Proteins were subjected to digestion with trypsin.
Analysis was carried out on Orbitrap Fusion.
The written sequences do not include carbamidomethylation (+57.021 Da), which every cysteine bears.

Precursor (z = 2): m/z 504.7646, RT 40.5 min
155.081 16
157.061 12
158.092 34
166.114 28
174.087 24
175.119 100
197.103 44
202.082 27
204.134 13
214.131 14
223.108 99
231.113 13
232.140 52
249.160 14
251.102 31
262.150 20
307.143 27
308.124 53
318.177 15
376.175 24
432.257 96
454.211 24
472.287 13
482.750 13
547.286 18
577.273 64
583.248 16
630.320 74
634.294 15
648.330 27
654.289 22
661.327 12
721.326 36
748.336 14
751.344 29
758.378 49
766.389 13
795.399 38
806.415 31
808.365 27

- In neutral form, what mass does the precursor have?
  1007.515 Da, calculated as (m/z − 1.00728) × 2.

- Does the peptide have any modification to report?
  No, there is none to report.

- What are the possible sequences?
  GRFTDSGLR (high, 99%)

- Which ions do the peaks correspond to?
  {"158.092": "y1-NH3", "175.119": "y1", "197.103": "b2-NH3", "214.131": "b2", "432.257": "y4", "547.286": "y5", "577.273": "b5", "630.320": "y6-H2O", "648.330": "y6", "721.326": "b7", "795.399": "y7"}
Probable second peptide in the scan: NSGPAEFCK, 2+, precursor 505.22. Ions: b2 202.082, y2 307.143, y3 454.211, y5 654.289, y6 751.344, y7 808.365